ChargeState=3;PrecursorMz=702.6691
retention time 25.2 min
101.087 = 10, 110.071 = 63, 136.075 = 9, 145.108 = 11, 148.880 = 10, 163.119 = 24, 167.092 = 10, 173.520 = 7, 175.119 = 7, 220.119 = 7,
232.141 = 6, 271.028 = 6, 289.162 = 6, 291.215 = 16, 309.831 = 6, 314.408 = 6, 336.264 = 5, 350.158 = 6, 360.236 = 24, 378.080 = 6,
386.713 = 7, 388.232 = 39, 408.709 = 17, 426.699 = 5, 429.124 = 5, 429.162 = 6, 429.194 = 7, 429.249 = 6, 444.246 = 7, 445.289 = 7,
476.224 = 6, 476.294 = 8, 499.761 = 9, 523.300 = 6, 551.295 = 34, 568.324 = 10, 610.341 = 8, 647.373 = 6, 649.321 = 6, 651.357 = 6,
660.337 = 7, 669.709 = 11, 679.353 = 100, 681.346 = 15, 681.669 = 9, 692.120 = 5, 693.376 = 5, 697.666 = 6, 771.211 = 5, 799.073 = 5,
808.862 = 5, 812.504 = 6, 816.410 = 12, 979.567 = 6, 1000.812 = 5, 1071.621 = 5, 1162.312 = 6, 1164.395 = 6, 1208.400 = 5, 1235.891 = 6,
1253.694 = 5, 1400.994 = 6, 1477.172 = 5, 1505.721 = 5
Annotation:
175.119 → y1
610.341 → y6
232.141 → b1
289.162 → b2
388.232 → b3
551.295 → b4
679.353 → b5
816.410 → b6
408.709 → b6++
693.376 → y7-CH4SO
499.761 → b8-H2O++
360.236 → a3
523.300 → a4
651.357 → a5
110.071 → imm(H)
136.075 → imm(Y)
145.108 → tag ion
Candidate: (itraq4)-SGVYQHVTGEM(ox)M(ox)GGHAIR
Est. probability: 90%
Also possible: none
Chemical formula: C85[13C]3H140N27[15N]O28S2
Calculated monoisotopic mass: 2104.9904 Da
Precursor mass error: -2.4 ppm
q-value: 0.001
Source protein: Cathepsin B (CTSB, P07858)
Location: 264-281
Observed mass: 2104.985 Da

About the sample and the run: Source species: Homo sapiens. Pooled tissue disrupted in liquid nitrogen, lysed in 0.5% SDS/100 mM TEAB, BCA assay; serum pooled and depleted with MARS-14 column; iTRAQ labelling; LC-MS/MS on LTQ Orbitrap. Experimental condition: material: brain vessel tissue; groups in itraq mix: control and three intracranial aneurysm subgroups (pooled). The enzyme used for digestion was trypsin. Instrument and fragmentation method: LTQ Orbitrap, HCD.